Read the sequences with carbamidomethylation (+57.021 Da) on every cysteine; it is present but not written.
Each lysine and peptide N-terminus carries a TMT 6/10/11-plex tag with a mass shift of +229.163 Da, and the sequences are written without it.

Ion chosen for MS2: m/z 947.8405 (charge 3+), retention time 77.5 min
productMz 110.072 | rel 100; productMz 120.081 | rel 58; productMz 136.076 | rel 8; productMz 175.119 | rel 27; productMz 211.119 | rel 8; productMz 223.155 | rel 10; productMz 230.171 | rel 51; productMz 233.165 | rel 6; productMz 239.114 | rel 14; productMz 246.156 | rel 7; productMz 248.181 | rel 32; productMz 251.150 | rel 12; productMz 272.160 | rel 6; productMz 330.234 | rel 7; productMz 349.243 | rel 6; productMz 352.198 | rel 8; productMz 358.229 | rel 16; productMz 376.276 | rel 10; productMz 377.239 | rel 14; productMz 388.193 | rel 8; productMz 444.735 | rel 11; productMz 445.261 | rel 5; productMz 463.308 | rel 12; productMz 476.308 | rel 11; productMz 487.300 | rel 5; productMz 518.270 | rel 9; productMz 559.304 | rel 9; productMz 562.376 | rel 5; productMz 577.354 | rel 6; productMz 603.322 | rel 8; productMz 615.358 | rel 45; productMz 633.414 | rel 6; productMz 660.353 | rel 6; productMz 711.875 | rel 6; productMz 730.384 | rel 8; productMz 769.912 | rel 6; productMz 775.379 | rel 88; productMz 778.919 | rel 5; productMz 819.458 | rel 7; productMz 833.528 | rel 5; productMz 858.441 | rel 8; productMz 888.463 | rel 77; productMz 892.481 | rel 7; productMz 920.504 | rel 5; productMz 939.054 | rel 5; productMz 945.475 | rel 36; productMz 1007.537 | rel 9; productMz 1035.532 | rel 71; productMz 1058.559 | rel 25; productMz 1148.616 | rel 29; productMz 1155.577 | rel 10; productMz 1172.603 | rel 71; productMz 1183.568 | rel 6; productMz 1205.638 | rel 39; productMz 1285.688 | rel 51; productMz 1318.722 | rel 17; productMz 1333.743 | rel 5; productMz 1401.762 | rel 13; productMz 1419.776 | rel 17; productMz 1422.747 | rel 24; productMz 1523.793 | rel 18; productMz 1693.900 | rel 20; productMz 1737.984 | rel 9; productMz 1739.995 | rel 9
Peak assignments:
175.119	y1 +R
246.156	y2 +A
487.300	y4 +QL
615.358	y5 +Q
730.384	y6 +D
858.441	y7 +Q
945.475	y8 +S
1058.559	y9 +L
1172.603	y10 +N
1285.688	y11 +L
1422.747	y12 +H
711.875	y12²⁺
1523.793	y13 +T
1693.900	y15 +GL
358.229	b1 +Q
445.261	b2 +S
559.304	b3 +N
660.353	b4 +T
775.379	b5 +D
888.463	b6 +L
1035.532	b7 +F
1148.616	b8 +I
1205.638	b9 +G
1318.722	b10 +L
1419.776	b11 +T
778.919	b12²⁺ +H
892.481	b14²⁺ +LN
1155.577	y10-NH3
1401.762	b11-H2O
769.912	b12-H2O²⁺
330.234	a1
1007.537	a7
211.119	int(TH-CO)
223.155	int(HL-CO)
239.114	int(TH)
251.150	int(HL)
272.160	int(GLT)
352.198	int(LTH)
110.072	imm. H
120.081	imm. F
230.171	whole tag
Candidate peptides:
1. QSNTDLFIGLTHLNLSQDQQLAR [99%]
Calculated mass: 2840.4984 Da; Precursor error: +0.5 ppm; Matched intensity: 84%; Cleavages seen: 21 of 22; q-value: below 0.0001; Neutral mass: 2840.500 Da; Order taken from the database: Q20-L21
Apparently also in the isolation window: FVTGQGEISLAVSK/2 at m/z 947.56, with y1 376.276, y2 463.308, b2 476.308, y3 562.376, b3 577.354, y4 633.414, b6 819.458, y6 833.528

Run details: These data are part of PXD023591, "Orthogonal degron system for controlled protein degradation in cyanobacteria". The sample was sourced from Synechococcus elongatus PCC 7942 = FACHB-805. Conditions of this sample: strain: PCC 7942; method: TMT labelling, nanoLC-MS/MS Q Exactive HF-X, HCD DDA; mixed conditions: uninduced, 2 h induced, 4 h induced degron system (3 replicates each). The protease used was trypsin.